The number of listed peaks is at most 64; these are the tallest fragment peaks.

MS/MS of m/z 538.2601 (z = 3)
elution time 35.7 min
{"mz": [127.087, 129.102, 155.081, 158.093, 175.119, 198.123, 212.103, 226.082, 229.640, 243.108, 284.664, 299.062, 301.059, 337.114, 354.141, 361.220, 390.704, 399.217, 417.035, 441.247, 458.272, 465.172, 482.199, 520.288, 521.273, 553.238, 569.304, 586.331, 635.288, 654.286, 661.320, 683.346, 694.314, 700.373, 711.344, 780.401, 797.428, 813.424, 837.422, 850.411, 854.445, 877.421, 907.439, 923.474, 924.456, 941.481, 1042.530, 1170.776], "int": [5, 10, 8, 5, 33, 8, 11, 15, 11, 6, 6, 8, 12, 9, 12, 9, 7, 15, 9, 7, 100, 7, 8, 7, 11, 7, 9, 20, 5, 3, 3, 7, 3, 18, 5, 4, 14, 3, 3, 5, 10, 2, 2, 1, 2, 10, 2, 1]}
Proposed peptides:
1. ENQQATSGPNQPSVR, probability 0.99
Mods: none; Formula: C64H105N23O26; Calculated monoisotopic mass: 1611.7601 Da; Share of listed intensity explained: 77%; Backbone bonds with an ion: 9 of 14; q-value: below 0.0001; Protein: Y-box-binding protein 3 (YBX3, P16989); Measured neutral mass: 1611.758 Da
Peak identities:
  127.087 int GP-CO
  155.081 int GP
  158.093 y1-NH3+
  175.119 y1+
  212.103 int PN
  226.082 b2-H2O+
  229.640 y4++
  243.108 int NQ
  284.664 y5-H2O++
  354.141 b3-H2O+
  361.220 y3+
  390.704 y7-NH3++
  399.217 y7++
  441.247 y4-NH3+
  458.272 y4+
  482.199 b4-H2O+
  553.238 b5-H2O+
  569.304 y5-NH3+
  586.331 y5+
  654.286 b6-H2O+
  683.346 y6-NH3+
  700.373 y6+
  780.401 y7-NH3+
  797.428 y7+
  837.422 y8-NH3+
  854.445 y8+
  923.474 y9-H2O+
  924.456 y9-NH3+
  941.481 y9+
  1042.530 y10+

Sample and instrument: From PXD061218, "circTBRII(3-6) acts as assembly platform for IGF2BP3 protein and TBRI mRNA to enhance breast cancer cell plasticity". Organism: Homo sapiens. The digesting enzyme was trypsin. For these measurements the instrument was Orbitrap Exploris 480 and fragmentation was done by HCD.